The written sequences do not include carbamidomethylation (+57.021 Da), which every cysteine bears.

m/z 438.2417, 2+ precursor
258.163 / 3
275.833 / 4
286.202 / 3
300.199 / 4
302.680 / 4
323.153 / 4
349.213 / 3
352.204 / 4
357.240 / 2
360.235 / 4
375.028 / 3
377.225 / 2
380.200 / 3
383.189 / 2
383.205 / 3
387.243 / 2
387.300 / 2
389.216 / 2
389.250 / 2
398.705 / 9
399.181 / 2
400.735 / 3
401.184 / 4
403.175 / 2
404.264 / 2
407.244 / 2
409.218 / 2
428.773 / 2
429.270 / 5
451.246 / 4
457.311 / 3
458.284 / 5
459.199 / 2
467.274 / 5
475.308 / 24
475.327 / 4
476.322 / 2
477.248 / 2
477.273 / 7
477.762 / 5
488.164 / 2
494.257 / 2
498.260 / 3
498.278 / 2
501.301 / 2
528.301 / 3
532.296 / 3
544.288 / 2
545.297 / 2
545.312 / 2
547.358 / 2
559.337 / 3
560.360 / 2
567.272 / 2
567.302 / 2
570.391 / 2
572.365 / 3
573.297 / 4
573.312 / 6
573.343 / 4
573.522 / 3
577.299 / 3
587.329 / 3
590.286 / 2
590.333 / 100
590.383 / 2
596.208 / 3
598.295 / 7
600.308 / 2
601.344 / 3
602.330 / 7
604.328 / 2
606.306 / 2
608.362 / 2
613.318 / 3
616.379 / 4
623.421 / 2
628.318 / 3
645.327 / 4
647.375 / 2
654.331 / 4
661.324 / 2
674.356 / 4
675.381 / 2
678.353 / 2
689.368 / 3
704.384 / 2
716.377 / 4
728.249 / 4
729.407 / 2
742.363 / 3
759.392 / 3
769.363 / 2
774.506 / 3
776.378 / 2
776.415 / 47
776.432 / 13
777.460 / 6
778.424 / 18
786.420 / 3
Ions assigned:
a2	258.163
y6-NH3++	380.200
y3-NH3	387.243
b3	401.184
y3	404.264
y4-NH3	458.284
y4	475.308
y5-NH3	573.297
y5	590.333
y6-NH3	759.392
y6	776.415
Top candidate: VWDATKR
Confidence: 90%
Could also be: none
Mass error: +3.1 ppm
Explained intensity: 40%
Bonds covered: 4 of 6
Measured neutral mass: 874.469 Da
Order not shown by the fragments: T5-R7

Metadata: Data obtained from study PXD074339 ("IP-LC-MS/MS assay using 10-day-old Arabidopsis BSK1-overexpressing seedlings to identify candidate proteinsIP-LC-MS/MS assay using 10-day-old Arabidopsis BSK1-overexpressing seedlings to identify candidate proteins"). This one is from Arabidopsis thaliana. Experimental condition: material: seedlings; time: 10 days; extract: anti-GFP immunoprecipitation. Digestion was done with trypsin. MS/MS on timsTOF Pro, fragmentation by CID.